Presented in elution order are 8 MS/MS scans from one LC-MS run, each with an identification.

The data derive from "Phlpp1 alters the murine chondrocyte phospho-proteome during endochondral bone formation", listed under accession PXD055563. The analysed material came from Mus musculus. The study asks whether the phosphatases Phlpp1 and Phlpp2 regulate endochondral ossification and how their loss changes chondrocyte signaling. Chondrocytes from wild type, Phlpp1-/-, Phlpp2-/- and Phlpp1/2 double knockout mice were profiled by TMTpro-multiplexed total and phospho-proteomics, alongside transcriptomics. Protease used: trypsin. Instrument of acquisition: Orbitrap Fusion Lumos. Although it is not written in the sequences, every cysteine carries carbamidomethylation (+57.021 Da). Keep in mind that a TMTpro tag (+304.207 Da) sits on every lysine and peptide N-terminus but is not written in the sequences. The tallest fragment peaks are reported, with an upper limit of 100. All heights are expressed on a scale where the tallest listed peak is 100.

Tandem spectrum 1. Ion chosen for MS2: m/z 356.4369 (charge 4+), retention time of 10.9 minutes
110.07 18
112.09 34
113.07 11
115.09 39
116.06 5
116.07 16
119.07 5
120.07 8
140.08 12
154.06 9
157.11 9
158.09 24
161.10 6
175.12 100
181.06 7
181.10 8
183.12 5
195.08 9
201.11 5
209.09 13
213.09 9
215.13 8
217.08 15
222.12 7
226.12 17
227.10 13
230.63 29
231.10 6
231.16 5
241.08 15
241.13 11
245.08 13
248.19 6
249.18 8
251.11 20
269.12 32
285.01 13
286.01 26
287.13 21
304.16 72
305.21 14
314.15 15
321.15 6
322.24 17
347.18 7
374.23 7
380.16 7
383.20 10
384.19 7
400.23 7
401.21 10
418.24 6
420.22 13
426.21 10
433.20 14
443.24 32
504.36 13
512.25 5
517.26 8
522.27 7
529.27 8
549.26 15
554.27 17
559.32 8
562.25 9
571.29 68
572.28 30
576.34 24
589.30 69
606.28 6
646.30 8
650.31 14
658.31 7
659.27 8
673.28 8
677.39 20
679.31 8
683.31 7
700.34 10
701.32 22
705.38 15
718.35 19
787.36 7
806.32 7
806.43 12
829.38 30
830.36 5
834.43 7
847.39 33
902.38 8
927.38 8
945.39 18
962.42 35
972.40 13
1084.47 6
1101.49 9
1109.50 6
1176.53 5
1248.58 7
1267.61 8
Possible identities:
#1 RDEEERER (near certain, 99%)
Intensity explained: 52%
Fragment annotation:
y1 175.12
y2 304.16
y4 589.30
y4-H2O 571.29
y7 962.42
imm R-NH3 112.09
y6 847.39
y3-NH3 443.24
y4-NH3 572.28
y6-H2O 829.38
y3^2+ 230.63
b2 576.34
y1-NH3 158.09
y5-NH3 701.32
y2-NH3 287.13
a3 677.39
y5 718.35
y7-NH3 945.39
internal DE-CO 217.08
b3 705.38
cleaved tag 305.21
internal DE 245.08
a4 806.43
y5-H2O 700.34
y1-H2O 157.11
b2-NH3 559.32
y3-NH3^2+ 222.12
b4 834.43
y6-NH3 830.36
b1^2+ 231.16

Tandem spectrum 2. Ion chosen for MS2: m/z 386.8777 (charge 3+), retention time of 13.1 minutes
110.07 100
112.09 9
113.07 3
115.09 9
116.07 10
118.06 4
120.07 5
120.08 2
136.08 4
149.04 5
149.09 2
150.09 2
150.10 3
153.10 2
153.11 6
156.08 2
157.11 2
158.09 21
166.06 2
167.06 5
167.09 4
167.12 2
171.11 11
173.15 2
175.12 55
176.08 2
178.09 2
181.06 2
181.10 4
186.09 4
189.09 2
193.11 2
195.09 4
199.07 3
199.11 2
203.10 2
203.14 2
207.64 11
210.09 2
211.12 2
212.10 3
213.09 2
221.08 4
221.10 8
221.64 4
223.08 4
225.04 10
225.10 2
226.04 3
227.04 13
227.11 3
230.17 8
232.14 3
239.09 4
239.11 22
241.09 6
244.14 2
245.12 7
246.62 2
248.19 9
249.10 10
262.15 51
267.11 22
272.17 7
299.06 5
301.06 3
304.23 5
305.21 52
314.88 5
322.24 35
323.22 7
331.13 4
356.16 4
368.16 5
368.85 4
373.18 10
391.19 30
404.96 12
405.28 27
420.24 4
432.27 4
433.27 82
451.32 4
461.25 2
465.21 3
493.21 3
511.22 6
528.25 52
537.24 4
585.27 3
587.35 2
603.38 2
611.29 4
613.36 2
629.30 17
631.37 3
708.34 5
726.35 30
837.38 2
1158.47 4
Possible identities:
#1 QPTHESR (near certain, 99%)
Intensity explained: 68%
Fragment annotation:
imm H 110.07
b1 433.27
y1 175.12
cleaved tag 305.21
y4 528.25
y2 262.15
y6 726.35
y3 391.19
a1 405.28
internal TH 239.11
internal HE 267.11
y1-NH3 158.09
y5 629.30
internal PT-CO 171.11
internal HE-H2O 249.10
y3-H2O 373.18
imm R-NH3 112.09
internal TH-H2O 221.10
y2-NH3 245.12
y4-NH3 511.22
y6-H2O 708.34
internal THE 368.16
internal PT-H2O 181.10
y5-H2O 611.29
internal PTHE 465.21
b3 631.37
internal TH-CO 211.12
y2-H2O 244.14
y1-H2O 157.11
internal PT 199.11
b3-H2O 613.36
a3 603.38

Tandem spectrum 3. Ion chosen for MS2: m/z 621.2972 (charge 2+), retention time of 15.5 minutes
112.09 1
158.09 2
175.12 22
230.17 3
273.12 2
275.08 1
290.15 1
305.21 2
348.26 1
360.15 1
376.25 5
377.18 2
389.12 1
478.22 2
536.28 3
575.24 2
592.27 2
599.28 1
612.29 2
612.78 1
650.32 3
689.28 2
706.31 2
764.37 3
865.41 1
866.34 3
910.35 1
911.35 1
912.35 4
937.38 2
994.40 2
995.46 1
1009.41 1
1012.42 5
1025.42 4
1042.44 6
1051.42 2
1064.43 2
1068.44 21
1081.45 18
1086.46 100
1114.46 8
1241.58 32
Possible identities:
#1 ACNNTSDR (near certain, 99%)
Intensity explained: 35%
Fragment annotation:
precursor 1241.58
y1 175.12
b1 376.25
b4 764.37
b3 650.32
y7 866.34
b2 536.28
y5-NH3 575.24
y1-NH3 158.09
y4 478.22
y2-NH3 273.12
y3 377.18
y6-NH3 689.28
y5 592.27
y6 706.31
cleaved tag 305.21
precursor-H2O^2+ 612.29
y3-NH3 360.15
imm R-NH3 112.09
precursor-NH3^2+ 612.78
a1 348.26
b5 865.41
y2 290.15
internal CNN 389.12

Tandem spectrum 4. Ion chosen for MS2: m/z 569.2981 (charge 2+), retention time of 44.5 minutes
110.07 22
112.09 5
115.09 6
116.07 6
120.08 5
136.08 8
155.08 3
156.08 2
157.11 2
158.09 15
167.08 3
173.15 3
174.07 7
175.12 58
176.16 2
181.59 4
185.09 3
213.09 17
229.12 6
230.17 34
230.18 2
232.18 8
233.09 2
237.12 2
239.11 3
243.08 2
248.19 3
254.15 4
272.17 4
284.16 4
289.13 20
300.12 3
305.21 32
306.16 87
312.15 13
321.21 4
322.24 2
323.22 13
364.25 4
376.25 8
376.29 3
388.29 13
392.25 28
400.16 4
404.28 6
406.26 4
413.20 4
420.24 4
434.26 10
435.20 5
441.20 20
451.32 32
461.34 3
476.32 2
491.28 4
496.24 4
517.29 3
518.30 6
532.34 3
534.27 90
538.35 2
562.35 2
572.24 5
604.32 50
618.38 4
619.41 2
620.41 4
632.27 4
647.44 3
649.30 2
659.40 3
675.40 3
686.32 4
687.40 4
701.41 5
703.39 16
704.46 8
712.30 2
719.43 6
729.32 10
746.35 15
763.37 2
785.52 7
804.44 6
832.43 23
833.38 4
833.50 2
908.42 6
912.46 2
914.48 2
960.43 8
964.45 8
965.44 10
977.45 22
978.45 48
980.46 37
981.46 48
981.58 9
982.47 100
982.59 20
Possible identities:
#1 SPDVEMR (near certain, 99%)
Intensity explained: 43%
Fragment annotation:
y4 534.27
y2 306.16
y1 175.12
b3 604.32
cleaved tag 305.21
b1 392.25
b5 832.43
internal PDVE 441.20
y2-NH3 289.13
b4 703.39
y1-NH3 158.09
y6 746.35
internal PDV 312.15
y6-NH3 729.32
a5 804.44
imm R-NH3 112.09
y3 435.20
internal PDVEM 572.24
y5-NH3 632.27
a1 364.25
a4 675.40
y5 649.30
y1-H2O 157.11

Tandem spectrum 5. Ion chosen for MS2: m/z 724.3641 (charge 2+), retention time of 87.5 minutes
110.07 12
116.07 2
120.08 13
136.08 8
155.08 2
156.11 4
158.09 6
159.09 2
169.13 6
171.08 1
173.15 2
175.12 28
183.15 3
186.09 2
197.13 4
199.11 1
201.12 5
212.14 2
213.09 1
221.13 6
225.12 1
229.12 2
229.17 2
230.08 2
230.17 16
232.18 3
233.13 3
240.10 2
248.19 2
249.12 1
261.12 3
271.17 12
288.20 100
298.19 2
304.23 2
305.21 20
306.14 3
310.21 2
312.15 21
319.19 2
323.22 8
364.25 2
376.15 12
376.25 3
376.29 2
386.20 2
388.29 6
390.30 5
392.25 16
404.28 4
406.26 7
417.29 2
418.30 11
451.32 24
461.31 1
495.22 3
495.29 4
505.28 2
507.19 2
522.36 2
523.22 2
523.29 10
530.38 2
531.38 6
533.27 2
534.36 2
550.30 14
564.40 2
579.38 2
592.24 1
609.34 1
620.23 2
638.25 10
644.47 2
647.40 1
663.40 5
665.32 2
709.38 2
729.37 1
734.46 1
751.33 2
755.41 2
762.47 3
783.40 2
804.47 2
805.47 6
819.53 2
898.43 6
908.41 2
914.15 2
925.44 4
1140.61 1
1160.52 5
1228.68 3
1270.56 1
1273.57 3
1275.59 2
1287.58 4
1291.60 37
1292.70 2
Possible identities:
#1 SMPYDFDIR (near certain, 99%)
Intensity explained: 52%
Fragment annotation:
y2 288.20
y1 175.12
cleaved tag 305.21
b1 392.25
y4 550.30
imm F 120.08
internal PYD 376.15
y2-NH3 271.17
internal PYDFD 638.25
b2 523.29
imm Y 136.08
b5 898.43
y1-NH3 158.09
b7 1160.52
internal DI-CO 201.12
y7 925.44
a2 495.29
internal PY-CO 233.13
internal PY 261.12
a1 364.25
b2-H2O 505.28
y3-NH3 386.20
internal PYDFDI 751.33
b4 783.40
internal DI 229.12
y4-NH3 533.27
internal PYDF 523.22
y5 665.32
y7-NH3 908.41
internal MPYD 507.19
a4 755.41

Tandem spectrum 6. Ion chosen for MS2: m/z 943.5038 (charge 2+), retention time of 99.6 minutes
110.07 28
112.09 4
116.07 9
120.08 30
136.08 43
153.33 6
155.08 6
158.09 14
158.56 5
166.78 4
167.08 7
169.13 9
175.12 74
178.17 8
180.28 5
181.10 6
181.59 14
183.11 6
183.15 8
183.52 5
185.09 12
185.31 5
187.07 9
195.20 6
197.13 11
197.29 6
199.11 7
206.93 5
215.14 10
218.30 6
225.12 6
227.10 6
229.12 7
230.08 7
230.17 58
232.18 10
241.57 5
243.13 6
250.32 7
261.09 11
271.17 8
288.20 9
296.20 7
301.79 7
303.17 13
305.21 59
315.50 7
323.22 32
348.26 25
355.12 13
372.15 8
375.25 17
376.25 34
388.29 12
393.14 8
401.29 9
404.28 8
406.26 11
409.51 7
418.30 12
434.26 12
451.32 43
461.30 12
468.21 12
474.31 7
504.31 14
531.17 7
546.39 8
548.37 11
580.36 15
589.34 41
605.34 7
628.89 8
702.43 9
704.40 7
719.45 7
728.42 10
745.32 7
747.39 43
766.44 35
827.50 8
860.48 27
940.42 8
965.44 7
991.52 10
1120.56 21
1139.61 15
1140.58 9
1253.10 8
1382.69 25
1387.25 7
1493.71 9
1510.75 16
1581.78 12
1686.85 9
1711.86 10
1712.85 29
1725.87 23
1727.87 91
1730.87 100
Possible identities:
#1 AQGGELMEYTTILR (near certain, 99%)
Intensity explained: 33%
Fragment annotation:
y1 175.12
cleaved tag 305.21
b5 747.39
imm Y 136.08
y6 766.44
b1 376.25
b6 860.48
a1 348.26
y12 1382.69
b8 1120.56
y13 1510.75
y9 1139.61
b2 504.31
y1-NH3 158.09
b12-NH3 1581.78
b7 991.52
y3 401.29
y2 288.20
y2-NH3 271.17
internal QGGE 372.15
imm R-NH3 112.09

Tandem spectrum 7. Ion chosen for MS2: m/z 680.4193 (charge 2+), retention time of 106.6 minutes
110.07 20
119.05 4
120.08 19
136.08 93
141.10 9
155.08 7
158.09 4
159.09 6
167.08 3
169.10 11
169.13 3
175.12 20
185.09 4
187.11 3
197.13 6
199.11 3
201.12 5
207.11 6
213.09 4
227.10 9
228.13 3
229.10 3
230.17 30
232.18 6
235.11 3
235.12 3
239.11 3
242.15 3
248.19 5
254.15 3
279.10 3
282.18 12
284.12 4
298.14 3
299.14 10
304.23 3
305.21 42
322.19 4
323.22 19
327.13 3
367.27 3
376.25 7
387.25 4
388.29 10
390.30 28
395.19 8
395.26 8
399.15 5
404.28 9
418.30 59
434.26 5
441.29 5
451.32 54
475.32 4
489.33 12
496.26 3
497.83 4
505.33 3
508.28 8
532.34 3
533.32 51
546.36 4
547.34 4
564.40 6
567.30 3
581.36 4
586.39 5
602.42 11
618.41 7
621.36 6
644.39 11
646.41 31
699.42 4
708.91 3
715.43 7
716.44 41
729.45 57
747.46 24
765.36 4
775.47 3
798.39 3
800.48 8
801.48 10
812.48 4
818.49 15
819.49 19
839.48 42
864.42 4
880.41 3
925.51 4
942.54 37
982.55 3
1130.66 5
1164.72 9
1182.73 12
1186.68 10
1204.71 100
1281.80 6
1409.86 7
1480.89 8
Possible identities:
#1 IPEPALIFR (very likely, 95%)
Intensity explained: 22%
Fragment annotation:
b1 418.30
cleaved tag 305.21
y6 716.44
y8 942.54
a1 390.30
y1 175.12
imm F 120.08
b3 644.39
y8-NH3 925.51
y1-NH3 158.09
y6-NH3 699.42
b5 812.48
y2 322.19

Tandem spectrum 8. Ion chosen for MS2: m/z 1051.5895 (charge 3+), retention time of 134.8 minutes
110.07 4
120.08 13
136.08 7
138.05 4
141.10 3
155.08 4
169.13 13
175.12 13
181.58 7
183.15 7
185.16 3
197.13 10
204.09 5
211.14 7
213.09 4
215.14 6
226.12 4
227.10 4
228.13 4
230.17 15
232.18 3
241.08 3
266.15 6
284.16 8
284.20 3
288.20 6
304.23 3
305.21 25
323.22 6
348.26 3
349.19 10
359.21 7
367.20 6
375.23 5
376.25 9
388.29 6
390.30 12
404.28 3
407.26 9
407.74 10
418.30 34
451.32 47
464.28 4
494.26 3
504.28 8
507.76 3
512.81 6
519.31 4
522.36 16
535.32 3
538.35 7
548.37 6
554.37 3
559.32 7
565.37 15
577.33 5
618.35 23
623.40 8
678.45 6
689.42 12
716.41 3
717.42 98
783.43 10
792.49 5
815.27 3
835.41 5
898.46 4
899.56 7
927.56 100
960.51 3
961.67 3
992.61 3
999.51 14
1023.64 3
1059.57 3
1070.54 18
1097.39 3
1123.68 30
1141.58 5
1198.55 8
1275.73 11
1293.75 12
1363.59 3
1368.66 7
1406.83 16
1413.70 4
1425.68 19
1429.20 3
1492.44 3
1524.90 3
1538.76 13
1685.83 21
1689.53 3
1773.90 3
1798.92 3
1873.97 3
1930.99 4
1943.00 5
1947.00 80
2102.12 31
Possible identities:
#1 AQNVPLPVSTLVEFVIAATDCTAK (near certain, 99%)
Intensity explained: 46%
Fragment annotation:
b6 927.56
b4 717.42
y1 451.32
b8 1123.68
cleaved tag 305.21
b3 618.35
y7 1070.54
b11-H2O 1406.83
y2 522.36
y6 999.51
imm F 120.08
b10-H2O 1293.75
a4 689.42
y4 783.43
internal VPLP 407.26
b1 376.25
y3 623.40
internal PVS 284.16
a6 899.56
internal PVS-H2O 266.15
y8 1141.58
y5 898.46
internal VIA 284.20
a1 348.26